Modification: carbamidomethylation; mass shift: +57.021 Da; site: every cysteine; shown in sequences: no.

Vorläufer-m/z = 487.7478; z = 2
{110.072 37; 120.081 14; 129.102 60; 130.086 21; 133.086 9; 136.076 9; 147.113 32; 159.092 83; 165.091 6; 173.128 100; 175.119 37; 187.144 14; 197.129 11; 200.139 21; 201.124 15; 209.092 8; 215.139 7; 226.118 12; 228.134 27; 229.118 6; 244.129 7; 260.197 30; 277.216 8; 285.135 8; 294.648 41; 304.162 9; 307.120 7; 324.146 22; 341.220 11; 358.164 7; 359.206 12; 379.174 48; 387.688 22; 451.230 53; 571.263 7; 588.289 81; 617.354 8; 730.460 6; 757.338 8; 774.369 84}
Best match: SIWHFER
Confidence: 99%
Next best: none in contention
Mods: none; Molecular formula: C46H63N13O11; Error: +4.1 ppm; Protein: ATP/GTP binding protein (HCBAA847_0053, A0AAI8MKK7); Position in protein: 580-586
What each peak is: 110.072: immonium H, 120.081: immonium F, 159.092: immonium W, 173.128: a2, 175.119: y1, 201.124: b2, 285.135: int HF, 294.648: y4²⁺, 304.162: y2, 324.146: int WH, 359.206: a3, 379.174: y5-NH3²⁺, 387.688: y5²⁺, 451.230: y3, 571.263: y4-NH3, 588.289: y4, 757.338: y5-NH3, 774.369: y5

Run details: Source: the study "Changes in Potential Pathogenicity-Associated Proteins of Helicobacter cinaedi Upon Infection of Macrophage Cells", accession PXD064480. In terms of species, the sample is from Helicobacter cinaedi CCUG 18818 = ATCC BAA-847. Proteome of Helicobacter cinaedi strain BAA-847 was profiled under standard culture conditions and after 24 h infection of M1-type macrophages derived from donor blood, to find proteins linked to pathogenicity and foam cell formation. The sample: strain: ATCC BAA-847. The protease used was trypsin. The instrument was Q Exactive HF.